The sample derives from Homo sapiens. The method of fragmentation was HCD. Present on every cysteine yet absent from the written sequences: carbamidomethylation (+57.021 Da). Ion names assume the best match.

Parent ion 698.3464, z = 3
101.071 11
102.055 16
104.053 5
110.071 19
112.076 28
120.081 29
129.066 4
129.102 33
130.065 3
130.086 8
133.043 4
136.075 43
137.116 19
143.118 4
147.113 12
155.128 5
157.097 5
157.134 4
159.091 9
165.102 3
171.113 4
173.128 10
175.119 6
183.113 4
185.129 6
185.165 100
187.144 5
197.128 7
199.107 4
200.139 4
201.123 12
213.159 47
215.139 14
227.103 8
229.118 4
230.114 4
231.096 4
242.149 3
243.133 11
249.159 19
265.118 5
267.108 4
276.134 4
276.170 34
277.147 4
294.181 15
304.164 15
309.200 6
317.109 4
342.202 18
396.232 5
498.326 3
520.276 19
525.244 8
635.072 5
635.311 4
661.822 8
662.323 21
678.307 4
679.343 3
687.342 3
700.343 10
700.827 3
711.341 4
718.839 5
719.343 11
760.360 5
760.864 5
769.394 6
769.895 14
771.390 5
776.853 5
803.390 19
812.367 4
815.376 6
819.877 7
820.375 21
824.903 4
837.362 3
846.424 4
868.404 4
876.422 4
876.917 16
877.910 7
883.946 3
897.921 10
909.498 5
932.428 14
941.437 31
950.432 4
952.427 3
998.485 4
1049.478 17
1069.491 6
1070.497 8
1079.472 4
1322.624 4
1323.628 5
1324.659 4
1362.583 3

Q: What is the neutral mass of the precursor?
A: 2092.017 Da, the result of (m/z minus 1.00728) times 3.

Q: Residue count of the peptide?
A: 19 residues in total.

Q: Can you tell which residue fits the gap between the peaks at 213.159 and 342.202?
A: Between the peaks lies a gap of 129.043, matching glutamate (E), for which the residue mass is 129.043.

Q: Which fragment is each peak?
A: 102.055 = imm(E) | 110.071 = imm(H) | 120.081 = imm(F) | 129.102 = y1-H2O | 130.086 = y1-NH3 | 147.113 = y1 | 185.165 = a2 | 213.159 = b2 | 276.170 = y2-H2O | 294.181 = y2 | 317.109 = SDN internal | 342.202 = b3 | 520.276 = y4 | 661.822 = y12++ | 718.839 = y13++ | 771.390 = b7 | 803.390 = y7 | 819.877 = y15++ | 876.422 = y16++ | 932.428 = y8 | 1069.491 = y9 | 1322.624 = y12 | 1323.628 = y12 iso1

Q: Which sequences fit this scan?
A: VIELSDNPGVHEPGEPEFK
Chance of being right: 0.99

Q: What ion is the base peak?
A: The identity of the m/z 185.165 peak is a2: the first 2 residues (VI), charge 1+, minus CO.

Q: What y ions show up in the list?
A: y1, y2, y4, y7, y8, y9, y12, y13, y15 and y16.